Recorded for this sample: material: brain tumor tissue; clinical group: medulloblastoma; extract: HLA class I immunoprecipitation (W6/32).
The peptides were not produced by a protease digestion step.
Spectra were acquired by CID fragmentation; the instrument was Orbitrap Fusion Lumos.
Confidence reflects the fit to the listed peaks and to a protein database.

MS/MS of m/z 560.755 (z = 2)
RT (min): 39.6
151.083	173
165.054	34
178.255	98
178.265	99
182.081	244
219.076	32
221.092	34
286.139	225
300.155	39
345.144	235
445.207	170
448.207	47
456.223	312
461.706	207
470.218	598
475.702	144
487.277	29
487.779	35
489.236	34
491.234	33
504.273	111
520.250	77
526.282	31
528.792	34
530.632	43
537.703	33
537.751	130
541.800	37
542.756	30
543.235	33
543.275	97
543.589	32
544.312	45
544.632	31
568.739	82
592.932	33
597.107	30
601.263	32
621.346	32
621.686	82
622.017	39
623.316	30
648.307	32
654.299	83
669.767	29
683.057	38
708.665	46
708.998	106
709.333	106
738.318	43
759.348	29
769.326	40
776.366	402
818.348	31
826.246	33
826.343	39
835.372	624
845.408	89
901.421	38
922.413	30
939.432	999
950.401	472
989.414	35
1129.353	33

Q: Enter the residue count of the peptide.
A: 9 residues in total.

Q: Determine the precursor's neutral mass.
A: The calculation (m/z − 1.00728) × 2 returns 1119.495 Da.

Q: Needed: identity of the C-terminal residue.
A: Tyrosine (Y)

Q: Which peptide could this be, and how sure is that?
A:
1. GLDPHQQYY [confident]

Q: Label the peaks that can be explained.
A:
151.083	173 [?]
165.054	34 [?]
178.255	98 [?]
178.265	99 [?]
182.081	244 [y1]
219.076	32 [?]
221.092	34 [?]
286.139	225 [b3]
300.155	39 [?]
345.144	235 [y2]
445.207	170 [?]
448.207	47 [?]
456.223	312 [?]
461.706	207 [b8-NH3(2+)]
470.218	598 [b8(2+)]
475.702	144 [y7(2+)]
487.277	29 [?]
487.779	35 [?]
489.236	34 [?]
491.234	33 [int(PHQQ)]
504.273	111 [?]
520.250	77 [b5]
526.282	31 [?]
528.792	34 [?]
530.632	43 [?]
537.703	33 [?]
537.751	130 [?]
541.800	37 [?]
542.756	30 [?]
543.235	33 [?]
543.275	97 [?]
543.589	32 [?]
544.312	45 [?]
544.632	31 [?]
568.739	82 [?]
592.932	33 [?]
597.107	30 [?]
601.263	32 [y4]
621.346	32 [?]
621.686	82 [?]
622.017	39 [?]
623.316	30 [?]
648.307	32 [b6]
654.299	83 [int(PHQQY)]
669.767	29 [?]
683.057	38 [?]
708.665	46 [?]
708.998	106 [?]
709.333	106 [?]
738.318	43 [y5]
759.348	29 [b7-NH3]
769.326	40 [?]
776.366	402 [b7]
818.348	31 [y6-NH3]
826.246	33 [?]
826.343	39 [?]
835.372	624 [y6]
845.408	89 [?]
901.421	38 [?]
922.413	30 [b8-NH3]
939.432	999 [b8]
950.401	472 [y7]
989.414	35 [?]
1129.353	33 [?]

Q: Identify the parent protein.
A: T-box transcription factor TBX15 (TBX15, Q96SF7), residues 152 to 160; the same sequence is also encoded elsewhere (other genes: 1).

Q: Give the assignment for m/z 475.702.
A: m/z 475.702 is y7(2+): the last 7 residues (DPHQQYY), charge 2+.

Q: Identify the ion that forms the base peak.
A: m/z 939.432 is assigned as b8, that is, the first 8 residues (GLDPHQQY), charge 1+.